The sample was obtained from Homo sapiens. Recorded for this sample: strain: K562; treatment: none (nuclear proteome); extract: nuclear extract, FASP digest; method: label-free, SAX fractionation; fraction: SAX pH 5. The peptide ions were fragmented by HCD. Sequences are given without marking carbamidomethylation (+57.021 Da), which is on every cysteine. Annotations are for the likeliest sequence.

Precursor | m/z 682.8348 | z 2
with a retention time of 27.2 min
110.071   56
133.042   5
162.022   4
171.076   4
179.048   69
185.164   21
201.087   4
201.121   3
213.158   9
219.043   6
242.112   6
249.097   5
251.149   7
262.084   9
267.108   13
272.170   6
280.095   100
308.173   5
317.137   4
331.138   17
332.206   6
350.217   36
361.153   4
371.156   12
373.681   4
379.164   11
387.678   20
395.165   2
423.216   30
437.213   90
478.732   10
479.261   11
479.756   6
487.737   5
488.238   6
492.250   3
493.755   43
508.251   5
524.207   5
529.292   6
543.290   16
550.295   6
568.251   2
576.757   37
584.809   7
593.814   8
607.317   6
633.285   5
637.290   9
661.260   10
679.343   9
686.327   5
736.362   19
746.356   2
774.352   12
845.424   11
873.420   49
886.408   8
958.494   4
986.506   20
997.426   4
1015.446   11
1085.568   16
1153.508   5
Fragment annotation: 179.048 y1 +C, 280.095 y2 +T, 379.164 y3 +V, 492.250 y4 +I, 686.327 y6 +GH, 886.408 y8 +AE, 1015.446 y9 +E, 576.757 y10^2 +H, 213.158 b2 +VL, 350.217 b3 +H, 479.261 b4 +E, 550.295 b5 +A, 679.343 b6 +E, 736.362 b7 +G, 873.420 b8 +H, 437.213 b8^2, 986.506 b9 +I, 493.755 b9^2, 1085.568 b10 +V, 543.290 b10^2, 593.814 b11^2 +T, 262.084 y2-18, 361.153 y3-18, 332.206 b3-18, 584.809 b11-18^2, 185.164 a2, 845.424 a8, 201.087 internal-EA, 201.121 internal-VT, 249.097 internal-HE-18, 251.149 internal-LH, 267.108 internal-HE, 308.173 internal-GHI, 395.165 internal-AEGH, 110.071 immonium H, 133.042 immonium C(cam)
Peptide call: VLHEAEGHIVTC - 99%
Formula: C58H93N17O19S; Calculated monoisotopic mass: 1363.6554 Da; Bond coverage: 10 of 11; Measured neutral mass: 1363.655 Da